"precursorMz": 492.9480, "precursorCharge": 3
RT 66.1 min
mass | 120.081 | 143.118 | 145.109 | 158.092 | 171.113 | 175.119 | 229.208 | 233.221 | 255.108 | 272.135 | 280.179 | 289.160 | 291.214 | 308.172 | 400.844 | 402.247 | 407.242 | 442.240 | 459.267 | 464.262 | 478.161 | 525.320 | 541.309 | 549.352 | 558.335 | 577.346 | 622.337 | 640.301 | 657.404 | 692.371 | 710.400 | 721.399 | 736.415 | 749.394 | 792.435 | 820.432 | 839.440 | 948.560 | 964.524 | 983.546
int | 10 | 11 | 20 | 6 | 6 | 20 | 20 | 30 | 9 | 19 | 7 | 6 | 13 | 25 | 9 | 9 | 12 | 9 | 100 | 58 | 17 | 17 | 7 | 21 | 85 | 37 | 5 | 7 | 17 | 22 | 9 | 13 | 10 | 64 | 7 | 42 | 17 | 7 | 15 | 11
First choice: (itraq4)-YVGLN(deam)GAVVGINR
Conf.: confident
Molecular formula: C63[13C]3H109N18[15N]O19
Monoisotopic mass: 1475.8218 Da
Explained intensity: 75%
Bonds covered: 12 of 12
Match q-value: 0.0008
Observed mass: 1475.822 Da
Interpreted peaks: y1 at 175.119, y2 at 289.160, y3 at 402.247, y4 at 459.267, y5 at 558.335, y6 at 657.404, b1 at 308.172, b2 at 407.242, b3 at 464.262, b4 at 577.346, b5 at 692.371, b6 at 749.394, b7 at 820.432, y1-NH3 at 158.092, y2-NH3 at 272.135, y4-NH3 at 442.240, y5-NH3 at 541.309, a1 at 280.179, a4 at 549.352, a6 at 721.399, a7 at 792.435, GL-CO internal at 143.118, GL internal at 171.113, whole tag at 145.109

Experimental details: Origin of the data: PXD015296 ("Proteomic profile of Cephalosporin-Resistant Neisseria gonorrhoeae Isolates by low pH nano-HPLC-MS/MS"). Sample organism: Neisseria gonorrhoeae. Sample details: material: cells; medium: GC agar; time: 20 h growth; extract: whole-cell lysate, tryptic peptides; itraq channels: reference strain ATCC 49226 (114) and three cephalosporin-resistant clinical isolates (115, 116, 117). The sample was digested using trypsin. Mass spectrometer used: Q Exactive.